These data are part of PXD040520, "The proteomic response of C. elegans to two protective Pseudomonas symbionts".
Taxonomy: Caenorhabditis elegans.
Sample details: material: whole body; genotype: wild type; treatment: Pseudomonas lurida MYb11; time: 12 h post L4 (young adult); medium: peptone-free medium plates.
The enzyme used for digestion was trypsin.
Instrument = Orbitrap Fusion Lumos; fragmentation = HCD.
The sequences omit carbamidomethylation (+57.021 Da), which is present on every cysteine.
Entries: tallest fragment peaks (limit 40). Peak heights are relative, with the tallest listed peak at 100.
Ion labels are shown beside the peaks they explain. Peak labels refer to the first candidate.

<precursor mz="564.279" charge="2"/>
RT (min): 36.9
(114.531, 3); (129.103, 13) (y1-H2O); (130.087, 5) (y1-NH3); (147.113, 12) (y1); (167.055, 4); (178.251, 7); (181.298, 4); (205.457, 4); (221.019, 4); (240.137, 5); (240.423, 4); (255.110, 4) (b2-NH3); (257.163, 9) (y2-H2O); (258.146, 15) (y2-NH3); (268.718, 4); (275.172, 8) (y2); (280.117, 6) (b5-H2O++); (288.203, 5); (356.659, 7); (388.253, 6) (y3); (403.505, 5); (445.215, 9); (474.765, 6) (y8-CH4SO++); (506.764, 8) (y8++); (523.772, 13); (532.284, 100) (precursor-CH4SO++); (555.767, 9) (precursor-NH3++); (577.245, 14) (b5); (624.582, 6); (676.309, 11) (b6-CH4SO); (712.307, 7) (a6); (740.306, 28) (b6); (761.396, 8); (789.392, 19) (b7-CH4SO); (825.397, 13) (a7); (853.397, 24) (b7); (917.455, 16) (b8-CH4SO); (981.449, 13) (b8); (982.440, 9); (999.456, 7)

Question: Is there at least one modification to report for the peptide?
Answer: Yes. What should be reported: oxidation on M5.

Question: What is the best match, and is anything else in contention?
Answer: DRGTM(+15.99)YLQK
Conf.: 0.99
Not ruled out: none close

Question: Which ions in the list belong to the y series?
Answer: y1, y2, y3 and y8.

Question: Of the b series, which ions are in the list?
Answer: b5, b6, b7 and b8.

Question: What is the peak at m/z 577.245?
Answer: The ion at m/z 577.245 is b5, corresponding to the first 5 residues (DRGTM), charge 1+.

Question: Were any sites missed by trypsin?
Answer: Yes: after R2 (1 in all).